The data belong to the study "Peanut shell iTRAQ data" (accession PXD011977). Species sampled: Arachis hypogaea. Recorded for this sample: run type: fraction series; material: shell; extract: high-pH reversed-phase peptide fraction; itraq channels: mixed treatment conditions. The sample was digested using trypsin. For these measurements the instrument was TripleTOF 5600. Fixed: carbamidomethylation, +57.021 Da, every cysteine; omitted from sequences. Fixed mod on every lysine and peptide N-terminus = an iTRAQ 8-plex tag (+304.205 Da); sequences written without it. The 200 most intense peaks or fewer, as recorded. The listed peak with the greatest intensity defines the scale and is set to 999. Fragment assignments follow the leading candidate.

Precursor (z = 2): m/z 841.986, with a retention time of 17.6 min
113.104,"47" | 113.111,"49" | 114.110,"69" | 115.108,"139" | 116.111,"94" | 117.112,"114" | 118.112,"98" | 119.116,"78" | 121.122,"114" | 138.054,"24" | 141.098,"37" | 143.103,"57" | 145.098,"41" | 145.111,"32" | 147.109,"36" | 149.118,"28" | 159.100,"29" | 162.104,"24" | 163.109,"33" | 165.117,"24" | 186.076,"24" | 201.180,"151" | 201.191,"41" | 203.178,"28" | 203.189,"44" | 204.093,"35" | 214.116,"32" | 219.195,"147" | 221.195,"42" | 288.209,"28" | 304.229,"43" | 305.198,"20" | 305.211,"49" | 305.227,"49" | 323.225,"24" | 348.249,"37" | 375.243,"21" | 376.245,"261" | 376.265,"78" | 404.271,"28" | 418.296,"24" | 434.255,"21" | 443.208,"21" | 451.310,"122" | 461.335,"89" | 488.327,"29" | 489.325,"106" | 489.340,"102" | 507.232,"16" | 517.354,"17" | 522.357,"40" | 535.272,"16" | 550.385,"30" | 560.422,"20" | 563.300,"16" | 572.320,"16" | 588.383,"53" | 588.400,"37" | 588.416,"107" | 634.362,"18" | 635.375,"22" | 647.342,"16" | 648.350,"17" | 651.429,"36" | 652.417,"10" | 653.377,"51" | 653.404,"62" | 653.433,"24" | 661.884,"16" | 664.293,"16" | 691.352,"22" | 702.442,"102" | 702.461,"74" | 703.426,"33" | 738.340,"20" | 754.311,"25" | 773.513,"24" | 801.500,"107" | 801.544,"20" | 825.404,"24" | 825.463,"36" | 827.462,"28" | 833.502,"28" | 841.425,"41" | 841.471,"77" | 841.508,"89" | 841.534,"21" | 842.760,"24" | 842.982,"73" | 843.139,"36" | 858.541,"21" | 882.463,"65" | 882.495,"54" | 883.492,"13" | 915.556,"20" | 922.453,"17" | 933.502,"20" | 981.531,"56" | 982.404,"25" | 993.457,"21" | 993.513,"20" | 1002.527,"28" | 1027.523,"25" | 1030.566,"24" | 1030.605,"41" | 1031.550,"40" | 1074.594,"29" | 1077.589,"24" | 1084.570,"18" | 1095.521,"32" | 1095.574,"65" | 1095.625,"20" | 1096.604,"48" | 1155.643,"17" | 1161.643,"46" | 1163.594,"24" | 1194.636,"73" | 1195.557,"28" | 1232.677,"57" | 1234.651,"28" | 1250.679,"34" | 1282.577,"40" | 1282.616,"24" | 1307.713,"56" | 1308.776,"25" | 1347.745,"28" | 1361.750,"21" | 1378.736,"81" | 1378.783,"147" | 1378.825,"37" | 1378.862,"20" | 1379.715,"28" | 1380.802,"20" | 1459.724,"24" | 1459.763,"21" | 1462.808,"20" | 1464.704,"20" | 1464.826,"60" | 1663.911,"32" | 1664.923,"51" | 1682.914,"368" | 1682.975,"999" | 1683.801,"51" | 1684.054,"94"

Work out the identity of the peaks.
m/z 113.104: reporter ion
m/z 113.111: reporter ion
m/z 114.110: reporter ion
m/z 115.108: reporter ion
m/z 116.111: reporter ion
m/z 117.112: reporter ion
m/z 118.112: reporter ion
m/z 119.116: reporter ion
m/z 121.122: reporter ion
m/z 214.116: internal VGG
m/z 305.211: whole tag
m/z 348.249: a1
m/z 376.245: b1
m/z 451.310: y1
m/z 461.335: a2
m/z 489.340: b2
m/z 522.357: y2
m/z 588.400: b3
m/z 653.404: y3
m/z 702.442: b4
m/z 773.513: a5
m/z 801.500: b5
m/z 858.541: b6
m/z 882.463: y6
m/z 915.556: b7
m/z 981.531: y7
m/z 1030.566: b8
m/z 1095.574: y8
m/z 1161.643: b9
m/z 1194.636: y9
m/z 1232.677: b10
m/z 1307.713: y10
m/z 1682.975: precursor

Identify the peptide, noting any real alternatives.
ALVNVGGDMAK, firm, 99%